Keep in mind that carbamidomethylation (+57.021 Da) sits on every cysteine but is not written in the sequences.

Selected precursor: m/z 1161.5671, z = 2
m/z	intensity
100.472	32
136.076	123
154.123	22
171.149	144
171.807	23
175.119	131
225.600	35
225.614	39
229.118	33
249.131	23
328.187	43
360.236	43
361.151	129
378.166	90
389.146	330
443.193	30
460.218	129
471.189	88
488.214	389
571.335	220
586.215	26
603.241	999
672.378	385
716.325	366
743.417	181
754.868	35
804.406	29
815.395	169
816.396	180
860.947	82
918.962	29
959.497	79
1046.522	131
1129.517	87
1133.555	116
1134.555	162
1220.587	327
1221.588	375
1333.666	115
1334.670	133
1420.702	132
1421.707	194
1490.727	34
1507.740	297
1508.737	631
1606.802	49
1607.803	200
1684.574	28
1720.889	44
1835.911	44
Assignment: (pyro)-QNYVDLVSSLSSSSEAPSQGKR, 99%
PTMs: cyclisation to pyroglutamate on the N-terminus | Molecular formula: C97H156N28O38 | Error: +2.6 ppm | Explained intensity: 74% | Backbone bonds with an ion: 15 of 21 | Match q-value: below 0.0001 | From protein: Enoyl-CoA delta isomerase 2 (Eci2, Q9WUR2) | Protein positions: 107-128 | Stretches of unproven order: Q1-Y3, S14-E15, P17-Q19, G20-K21
Fragment ions: 175.119 y1; 360.236 y3; 672.378 y6; 743.417 y7; 959.497 y9; 1046.522 y10; 1133.555 y11; 1220.587 y12; 1333.666 y13; 1420.702 y14; 1507.740 y15; 1606.802 y16; 389.146 b3; 488.214 b4; 603.241 b5; 716.325 b6; 815.395 b7; 471.189 b4-NH3; 586.215 b5-NH3; 361.151 a3; 460.218 a4; 229.118 int. DL; 328.187 int. VDL; 378.166 int. YVD; 136.076 immonium Y; 1134.555 y11 iso1; 1221.588 y12 iso1; 1334.670 y13 iso1; 1421.707 y14 iso1

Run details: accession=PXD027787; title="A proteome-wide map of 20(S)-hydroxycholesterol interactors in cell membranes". Sample origin: Mus musculus. The sample: strain: NIH3T3; material: cell lysate; extract: biotinylated 20(S)-hydroxycholesterol probe pulldown. The peptides result from digestion with trypsin. Fragmentation mode: HCD.